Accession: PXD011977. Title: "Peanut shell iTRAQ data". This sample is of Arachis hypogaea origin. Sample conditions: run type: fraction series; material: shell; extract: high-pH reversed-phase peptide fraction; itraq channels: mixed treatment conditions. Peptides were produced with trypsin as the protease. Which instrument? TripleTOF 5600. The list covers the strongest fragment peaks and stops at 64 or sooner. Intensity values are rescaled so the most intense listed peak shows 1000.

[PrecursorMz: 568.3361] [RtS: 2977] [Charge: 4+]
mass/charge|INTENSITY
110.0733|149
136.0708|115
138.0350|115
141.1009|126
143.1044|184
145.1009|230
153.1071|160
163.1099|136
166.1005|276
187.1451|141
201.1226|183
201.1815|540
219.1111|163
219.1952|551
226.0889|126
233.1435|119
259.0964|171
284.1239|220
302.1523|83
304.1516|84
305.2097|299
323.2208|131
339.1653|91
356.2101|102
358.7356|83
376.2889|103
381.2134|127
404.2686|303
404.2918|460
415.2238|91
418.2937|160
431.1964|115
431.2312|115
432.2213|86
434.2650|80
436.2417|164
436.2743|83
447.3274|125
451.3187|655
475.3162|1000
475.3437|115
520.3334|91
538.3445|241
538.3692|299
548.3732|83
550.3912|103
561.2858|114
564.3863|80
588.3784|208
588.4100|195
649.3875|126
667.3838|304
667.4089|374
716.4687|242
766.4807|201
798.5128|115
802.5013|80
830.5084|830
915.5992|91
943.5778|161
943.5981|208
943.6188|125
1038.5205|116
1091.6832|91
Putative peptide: (itraq8)-VALQNIFAETLVESK(itraq8)
Confidence: 0.99
Formula: C89[13C]14H172N24[15N]2O30
Theoretical neutral mass: 2269.3143 Da
Precursor mass error: +0.4 ppm
Share of listed intensity explained: 34%
Bond coverage: 8 of 14
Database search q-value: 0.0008
Protein: histone acetyltransferase (Ahy_A03g011405, A0A445DQM7)
Measured neutral mass: 2269.315 Da
Fragment assignments: 475.3162: b2 | 830.5084: b5 | 451.3187: y1 | 667.3838: y3 | 305.2097: tag ion | 716.4687: b4 | 538.3445: y2 | 588.4100: b3 | 943.5778: b6 | 649.3875: y3-H2O | 447.3274: a2 | 376.2889: a1 | 520.3334: y2-H2O